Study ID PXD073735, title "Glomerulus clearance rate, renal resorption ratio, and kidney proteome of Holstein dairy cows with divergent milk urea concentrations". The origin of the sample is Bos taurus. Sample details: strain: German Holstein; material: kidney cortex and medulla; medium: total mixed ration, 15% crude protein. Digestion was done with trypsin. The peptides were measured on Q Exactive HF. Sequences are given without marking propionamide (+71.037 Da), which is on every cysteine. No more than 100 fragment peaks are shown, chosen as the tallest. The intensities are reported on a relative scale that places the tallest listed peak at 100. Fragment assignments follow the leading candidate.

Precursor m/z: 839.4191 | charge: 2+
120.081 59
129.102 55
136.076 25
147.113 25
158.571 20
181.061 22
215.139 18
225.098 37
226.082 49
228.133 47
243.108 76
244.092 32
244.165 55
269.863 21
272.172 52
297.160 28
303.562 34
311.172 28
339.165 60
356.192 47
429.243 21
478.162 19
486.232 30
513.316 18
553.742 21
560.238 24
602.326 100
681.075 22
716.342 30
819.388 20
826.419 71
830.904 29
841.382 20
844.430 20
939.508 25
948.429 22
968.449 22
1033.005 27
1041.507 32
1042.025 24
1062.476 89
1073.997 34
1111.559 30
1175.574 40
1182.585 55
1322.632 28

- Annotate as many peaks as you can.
  147.113 y(1); 244.165 y(2); 429.243 y(4); 819.388 y(7); 948.429 y(8); 1062.476 y(9); 1175.574 y(10); 1322.632 y(11); 243.108 b(2); 356.192 b(3); 129.102 y(1)-H2O; 225.098 b(2)-H2O; 226.082 b(2)-NH3; 339.165 b(3)-NH3; 486.232 b(4)-NH3; 830.904 prec-NH3++; 228.133 int. NL; 244.092 int. NE; 120.081 immonium F

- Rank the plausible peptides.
  QNLFLNEDQFNAPK, 99%

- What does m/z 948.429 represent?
  The ion y(8) accounts for m/z 948.429: the last 8 residues (EDQFNAPK), charge 1+.

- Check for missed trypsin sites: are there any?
  No missed sites.

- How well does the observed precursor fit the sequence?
  The calculated m/z is 839.4152, so the error is +4.7 ppm.